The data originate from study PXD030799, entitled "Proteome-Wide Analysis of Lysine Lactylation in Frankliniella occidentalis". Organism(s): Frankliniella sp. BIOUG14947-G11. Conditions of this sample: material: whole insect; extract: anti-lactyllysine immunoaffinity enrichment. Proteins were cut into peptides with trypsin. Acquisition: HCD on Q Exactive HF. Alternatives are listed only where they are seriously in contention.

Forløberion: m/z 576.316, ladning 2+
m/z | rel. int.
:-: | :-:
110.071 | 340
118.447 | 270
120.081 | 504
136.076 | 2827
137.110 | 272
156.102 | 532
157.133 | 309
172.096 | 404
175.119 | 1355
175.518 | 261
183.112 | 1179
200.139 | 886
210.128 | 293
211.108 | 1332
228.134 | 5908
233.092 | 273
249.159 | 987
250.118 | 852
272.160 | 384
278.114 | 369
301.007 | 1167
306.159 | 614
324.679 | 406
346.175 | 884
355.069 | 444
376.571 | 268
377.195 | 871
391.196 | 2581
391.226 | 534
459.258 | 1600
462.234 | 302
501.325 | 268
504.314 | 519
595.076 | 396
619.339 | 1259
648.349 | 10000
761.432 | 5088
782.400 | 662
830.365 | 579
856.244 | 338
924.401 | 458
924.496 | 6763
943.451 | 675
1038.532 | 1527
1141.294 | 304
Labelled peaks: 175.119 is y_1, 306.159 is y_2, 377.195 is y_3, 648.349 is y_5, 324.679 is y_5++, 761.432 is y_6, 924.496 is y_7, 1038.532 is y_8, 228.134 is b_2, 391.196 is b_3, 211.108 is b_2-NH3, 200.139 is a_2, 250.118 is internal NY-CO, 272.160 is internal AK(lac), 278.114 is internal NY, 462.234 is internal NYIA, 136.076 is Imm-Y
Likeliest peptide: LNYIAK(lac)AMR (confidence 90%)
Modifications: lactylation on K6
Explained intensity: 72%
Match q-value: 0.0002
Order not shown by the fragments: A5-K6